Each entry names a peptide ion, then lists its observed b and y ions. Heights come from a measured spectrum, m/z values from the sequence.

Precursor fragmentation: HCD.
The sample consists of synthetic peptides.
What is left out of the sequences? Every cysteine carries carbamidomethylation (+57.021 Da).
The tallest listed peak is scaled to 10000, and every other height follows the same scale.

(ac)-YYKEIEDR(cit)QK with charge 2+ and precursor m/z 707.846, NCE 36
275.171 (10000) [y2]
626.282 (8501) [b4]
147.113 (7002) [y1]
918.453 (4600) [y7]
789.410 (2700) [y6]
369.145 (2600) [b2]
547.283 (2400) [y4]
676.326 (2300) [y5]
983.436 (1300) [b7]
523.777 (1200) [y8(2+)]
739.366 (1200) [b5]
432.257 (1000) [y3]
497.239 (1000) [b3]
868.409 (800) [b6]

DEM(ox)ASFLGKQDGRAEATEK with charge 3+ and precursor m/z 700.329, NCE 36
818.918 (10000) [y15(2+)]
645.326 (9399) [y12(2+)]
854.437 (8398) [y16(2+)]
701.868 (8301) [y13(2+)]
245.077 (7998) [b2]
392.112 (7598) [b3]
431.225 (7202) [y8(2+)]
775.402 (6201) [y14(2+)]
147.113 (5098) [y1]
861.442 (3401) [y8]
1104.528 (3101) [y10]
1289.644 (2700) [y12]
276.155 (2100) [y2]
616.815 (2100) [y11(2+)]
976.469 (2100) [y9]
448.240 (2000) [y4]
927.954 (1801) [y17(2+)]
377.203 (1700) [y3]
463.149 (1300) [b4]
552.768 (1000) [y10(2+)]
648.320 (800) [y6]
1232.623 (700) [y11]
550.181 (500) [b5]
1402.729 (500) [y13]
577.283 (200) [y5]

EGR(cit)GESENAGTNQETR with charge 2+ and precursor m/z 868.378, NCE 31
805.380 (10000) [y7]
1206.535 (5801) [y11]
990.460 (5298) [y9]
876.417 (5098) [y8]
1392.599 (4600) [y13]
647.311 (2800) [y5]
276.167 (2600) [y2]
1119.503 (2500) [y10]
187.071 (2300) [b2]
748.358 (2100) [y6]
344.156 (2000) [b3]
405.209 (1899) [y3]
533.268 (1600) [y4]
1335.577 (1200) [y12]
175.119 (1100) [y1]
696.803 (300) [y13(2+)]
401.178 (200) [b4]
530.221 (200) [b5]
931.375 (200) [b9]
746.295 (100) [b7]
775.346 (100) [y14(2+)]
803.856 (100) [y15(2+)]

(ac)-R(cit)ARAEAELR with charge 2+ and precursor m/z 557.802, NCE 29
288.203 (10000) [y2]
827.401 (8799) [b7]
175.119 (3201) [y1]
940.485 (1600) [b8]
488.283 (1400) [y4]
627.321 (1200) [b5]
688.362 (1200) [y6]
200.103 (1000) [b1]
458.254 (300) [y8(2+)]
617.325 (300) [y5]

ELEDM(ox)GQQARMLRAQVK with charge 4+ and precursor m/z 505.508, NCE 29
549.952 (10000) [y14(3+)]
462.598 (7598) [y12(3+)]
592.966 (5400) [y15(3+)]
511.610 (4500) [y13(3+)]
693.393 (3000) [y12(2+)]
243.134 (900) [b2]
600.853 (900) [y10(2+)]
147.113 (700) [y1]
400.905 (600) [y10(3+)]
443.591 (600) [y11(3+)]
630.661 (500) [y16(3+)]
766.911 (500) [y13(2+)]
824.424 (500) [y14(2+)]
358.218 (100) [y9(3+)]

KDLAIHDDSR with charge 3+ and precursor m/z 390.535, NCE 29
262.151 (10000) [y2]
629.264 (7500) [y5]
315.136 (6499) [y5(2+)]
492.205 (5601) [y4]
521.252 (2900) [y9(2+)]
742.348 (2400) [y6]
371.678 (2200) [y6(2+)]
377.178 (2200) [y3]
407.196 (2100) [y7(2+)]
813.385 (2100) [y7]
463.738 (1600) [y8(2+)]
541.334 (900) [b5]
175.119 (500) [y1]
244.129 (500) [b2]
428.250 (400) [b4]
454.727 (300) [b8(2+)]
357.213 (200) [b3]

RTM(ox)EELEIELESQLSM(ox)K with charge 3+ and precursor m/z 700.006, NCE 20
574.269 (10000) [b9(2+)]
709.355 (7700) [y6]
381.180 (7002) [y3]
838.398 (6699) [y7]
630.811 (5601) [b10(2+)]
695.332 (5498) [b11(2+)]
905.403 (5400) [b7]
859.419 (4900) [b14(2+)]
1147.530 (3999) [b9]
509.747 (3799) [b8(2+)]
951.482 (3799) [y8]
1018.487 (2900) [b8]
494.264 (2700) [y4]
476.244 (2600) [y8(2+)]
802.877 (2400) [b13(2+)]
453.205 (2300) [b7(2+)]
1080.524 (2200) [y9]
294.148 (1801) [y2]
622.323 (1801) [y5]
147.113 (1700) [y1]
597.308 (1600) [y10(2+)]
738.848 (1600) [b12(2+)]
776.361 (1300) [b6]
540.766 (1000) [y9(2+)]
902.935 (1000) [b15(2+)]
976.453 (900) [b16(2+)]
663.277 (700) [b5]
1260.614 (600) [b10]
388.684 (500) [b6(2+)]
419.702 (500) [y7(2+)]
1193.608 (500) [y10]
1389.657 (300) [b11]
332.142 (200) [b5(2+)]
355.181 (200) [y6(2+)]
661.829 (200) [y11(2+)]

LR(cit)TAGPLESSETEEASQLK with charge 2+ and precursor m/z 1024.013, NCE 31
1208.564 (10000) [y11]
271.176 (6401) [b2]
1547.744 (5498) [y14]
1604.765 (5400) [y15]
1337.607 (5000) [y12]
1121.532 (4099) [y10]
372.224 (3999) [b3]
774.375 (3601) [y14(2+)]
802.886 (3000) [y15(2+)]
475.287 (2900) [y4]
905.457 (2900) [y8]
1776.850 (2600) [y17]
546.325 (2300) [y5]
675.367 (2300) [y6]
888.929 (2300) [y17(2+)]
804.410 (2100) [y7]
1675.802 (2100) [y16]
1034.500 (1899) [y9]
260.197 (1300) [y2]
388.255 (1000) [y3]
443.261 (1000) [b4]
838.405 (900) [y16(2+)]
147.113 (800) [y1]
1450.691 (800) [y13]
500.283 (600) [b5]
926.494 (100) [b9]

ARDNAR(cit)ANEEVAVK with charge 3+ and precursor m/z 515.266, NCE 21
859.452 (10000) [y8]
788.415 (8398) [y7]
343.172 (7500) [b3]
528.253 (5498) [b5]
674.372 (4600) [y6]
394.711 (3999) [y7(2+)]
430.230 (3899) [y8(2+)]
147.113 (3000) [y1]
685.338 (2400) [b6]
317.218 (2000) [y3]
378.691 (2000) [b7(2+)]
416.287 (1801) [y4]
756.375 (1200) [b7]
246.181 (1100) [y2]
457.215 (1100) [b4]
508.772 (1000) [y9(2+)]
649.808 (800) [b12(2+)]
264.630 (700) [b5(2+)]
435.712 (700) [b8(2+)]
614.289 (700) [b11(2+)]
870.418 (600) [b8]
699.342 (500) [b13(2+)]
564.755 (400) [b10(2+)]
337.690 (300) [y6(2+)]
228.146 (200) [b2]
544.291 (200) [y10(2+)]

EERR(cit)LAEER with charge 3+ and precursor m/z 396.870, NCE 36
304.162 (10000) [y2]
504.241 (9102) [y4]
433.204 (7300) [y3]
175.119 (6499) [y1]
415.194 (3701) [b3]
617.325 (1400) [y5]
259.092 (400) [b2]
572.279 (400) [b4]
208.100 (300) [b3(2+)]
252.624 (200) [y4(2+)]
530.281 (200) [y8(2+)]

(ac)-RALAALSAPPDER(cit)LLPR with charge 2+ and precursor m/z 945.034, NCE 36
1105.600 (10000) [b11]
796.468 (7700) [b8]
272.172 (4099) [y2]
784.468 (3201) [y6]
1234.643 (2900) [b12]
199.119 (2700) [b1]
498.340 (2500) [y4]
638.398 (2100) [b6]
385.256 (2000) [y3]
725.430 (2000) [b7]
525.314 (1400) [b5]
1251.669 (1400) [y11]
175.119 (1300) [y1]
1093.600 (1300) [y9]
655.425 (1100) [y5]
454.277 (900) [b4]
270.156 (800) [b2]
383.240 (700) [b3]
893.520 (600) [b9]
547.304 (500) [y9(2+)]
1164.637 (400) [y10]
996.547 (300) [y8]
1690.949 (300) [y16]
990.573 (200) [b10]
1364.753 (200) [y12]
447.264 (100) [b9(2+)]
617.825 (100) [b12(2+)]
1617.896 (100) [b15]

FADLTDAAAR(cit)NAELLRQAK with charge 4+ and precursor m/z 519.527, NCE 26
635.865 (10000) [y11(2+)]
521.804 (8501) [y9(2+)]
600.346 (5200) [y10(2+)]
671.383 (4700) [y12(2+)]
734.336 (3201) [b7]
663.298 (3101) [b6]
424.246 (2500) [y11(3+)]
219.113 (2300) [b2]
334.140 (2100) [b3]
447.224 (1801) [b4]
764.416 (1801) [y14(2+)]
805.373 (1600) [b8]
814.939 (1100) [y15(2+)]
464.782 (1000) [y8(2+)]
706.902 (900) [y13(2+)]
147.113 (600) [y1]
429.264 (600) [y7(2+)]
447.925 (600) [y12(3+)]
543.629 (600) [y15(3+)]
218.150 (500) [y2]

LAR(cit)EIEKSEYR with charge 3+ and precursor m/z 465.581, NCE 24
641.325 (10000) [y10(2+)]
605.807 (6602) [y9(2+)]
527.264 (5400) [y8(2+)]
185.128 (2600) [b2]
554.257 (1600) [y4]
338.182 (1500) [y2]
462.743 (1200) [y7(2+)]
341.680 (600) [y5(2+)]
682.352 (600) [y5]
811.394 (600) [y6]
1053.521 (600) [y8]
467.225 (400) [y3]
924.479 (400) [y7]
406.201 (300) [y6(2+)]
610.812 (300) [b10(2+)]
342.214 (200) [b3]
471.256 (200) [b4]
175.119 (100) [y1]
277.632 (100) [y4(2+)]

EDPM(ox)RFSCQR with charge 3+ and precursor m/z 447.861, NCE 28
549.253 (10000) [y8(2+)]
550.240 (3172) [y4]
427.208 (3049) [y6(2+)]
500.726 (3049) [y7(2+)]
463.208 (1830) [y3]
697.309 (976) [y5]
175.119 (610) [y1]
303.178 (610) [y2]
606.766 (366) [y9(2+)]